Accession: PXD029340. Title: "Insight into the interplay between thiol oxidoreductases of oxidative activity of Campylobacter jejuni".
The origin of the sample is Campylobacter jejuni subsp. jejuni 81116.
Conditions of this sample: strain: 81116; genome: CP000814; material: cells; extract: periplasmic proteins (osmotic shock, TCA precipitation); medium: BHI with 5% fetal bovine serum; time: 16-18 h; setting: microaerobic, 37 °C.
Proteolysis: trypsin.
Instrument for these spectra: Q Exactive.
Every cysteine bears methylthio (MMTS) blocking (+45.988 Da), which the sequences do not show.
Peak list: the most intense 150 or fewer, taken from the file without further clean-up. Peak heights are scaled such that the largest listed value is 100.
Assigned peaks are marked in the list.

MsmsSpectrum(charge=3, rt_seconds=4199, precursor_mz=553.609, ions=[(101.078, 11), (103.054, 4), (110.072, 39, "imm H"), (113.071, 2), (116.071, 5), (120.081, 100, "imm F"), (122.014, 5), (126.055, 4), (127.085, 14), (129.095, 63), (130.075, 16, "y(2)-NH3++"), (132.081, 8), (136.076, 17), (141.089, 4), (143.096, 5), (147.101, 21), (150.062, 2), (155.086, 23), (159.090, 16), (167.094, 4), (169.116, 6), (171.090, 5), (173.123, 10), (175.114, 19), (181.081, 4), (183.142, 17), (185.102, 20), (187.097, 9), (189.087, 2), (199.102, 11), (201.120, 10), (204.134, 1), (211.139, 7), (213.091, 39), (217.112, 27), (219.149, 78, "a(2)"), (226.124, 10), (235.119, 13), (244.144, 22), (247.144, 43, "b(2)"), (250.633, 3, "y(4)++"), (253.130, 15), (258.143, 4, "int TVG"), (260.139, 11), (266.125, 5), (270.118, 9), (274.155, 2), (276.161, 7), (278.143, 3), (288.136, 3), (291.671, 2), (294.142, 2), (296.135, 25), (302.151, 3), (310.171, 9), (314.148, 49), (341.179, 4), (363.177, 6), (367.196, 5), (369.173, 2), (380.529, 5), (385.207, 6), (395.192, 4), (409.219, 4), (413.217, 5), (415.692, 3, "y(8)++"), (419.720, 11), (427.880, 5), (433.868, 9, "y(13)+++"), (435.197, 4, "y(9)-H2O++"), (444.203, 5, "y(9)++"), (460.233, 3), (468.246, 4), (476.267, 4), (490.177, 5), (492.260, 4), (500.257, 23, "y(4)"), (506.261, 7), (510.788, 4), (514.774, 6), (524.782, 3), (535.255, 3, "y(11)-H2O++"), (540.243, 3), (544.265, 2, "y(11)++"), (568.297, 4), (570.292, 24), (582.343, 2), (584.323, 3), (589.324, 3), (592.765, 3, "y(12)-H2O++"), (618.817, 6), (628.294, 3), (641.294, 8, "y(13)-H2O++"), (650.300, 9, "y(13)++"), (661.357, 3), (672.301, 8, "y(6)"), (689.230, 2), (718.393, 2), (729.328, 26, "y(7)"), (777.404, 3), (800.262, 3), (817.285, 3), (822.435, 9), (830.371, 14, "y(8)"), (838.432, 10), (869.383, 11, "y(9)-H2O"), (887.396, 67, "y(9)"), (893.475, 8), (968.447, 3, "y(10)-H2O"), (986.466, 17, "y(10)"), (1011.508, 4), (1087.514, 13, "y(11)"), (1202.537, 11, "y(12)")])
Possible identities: {"FVLPDTVGTGGDSHTR": 0.99}
Matched intensity: 40% | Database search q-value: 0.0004 | Observed mass: 1657.805 Da | Order not shown by the fragments: F1-V2, G11-D12, S13-R16